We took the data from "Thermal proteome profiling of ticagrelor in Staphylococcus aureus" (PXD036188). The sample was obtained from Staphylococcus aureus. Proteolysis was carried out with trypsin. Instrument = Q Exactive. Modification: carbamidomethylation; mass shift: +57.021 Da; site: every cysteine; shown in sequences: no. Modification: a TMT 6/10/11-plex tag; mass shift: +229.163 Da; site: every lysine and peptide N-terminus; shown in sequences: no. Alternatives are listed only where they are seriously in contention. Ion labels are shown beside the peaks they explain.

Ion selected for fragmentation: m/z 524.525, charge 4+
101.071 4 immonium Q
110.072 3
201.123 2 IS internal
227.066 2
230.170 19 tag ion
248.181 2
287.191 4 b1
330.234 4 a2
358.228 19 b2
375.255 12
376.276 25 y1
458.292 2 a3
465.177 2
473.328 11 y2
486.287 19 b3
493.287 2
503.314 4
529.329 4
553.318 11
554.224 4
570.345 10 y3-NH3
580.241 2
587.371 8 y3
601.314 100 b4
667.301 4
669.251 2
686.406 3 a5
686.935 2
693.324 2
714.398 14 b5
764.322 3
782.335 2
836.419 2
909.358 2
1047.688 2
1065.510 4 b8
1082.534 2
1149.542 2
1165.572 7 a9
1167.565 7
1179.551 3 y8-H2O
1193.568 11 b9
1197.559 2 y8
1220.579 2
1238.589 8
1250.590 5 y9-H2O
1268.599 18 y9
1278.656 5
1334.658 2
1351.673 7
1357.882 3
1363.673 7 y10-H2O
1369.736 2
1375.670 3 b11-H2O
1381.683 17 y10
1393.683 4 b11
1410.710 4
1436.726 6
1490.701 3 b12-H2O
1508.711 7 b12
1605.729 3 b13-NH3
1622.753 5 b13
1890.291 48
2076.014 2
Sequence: GAQDIIAEQISDNPK and a calcium ion in place of two protons (+37.947 Da), position not fixed by the fragments, 90%
Observed mass: 2094.071 Da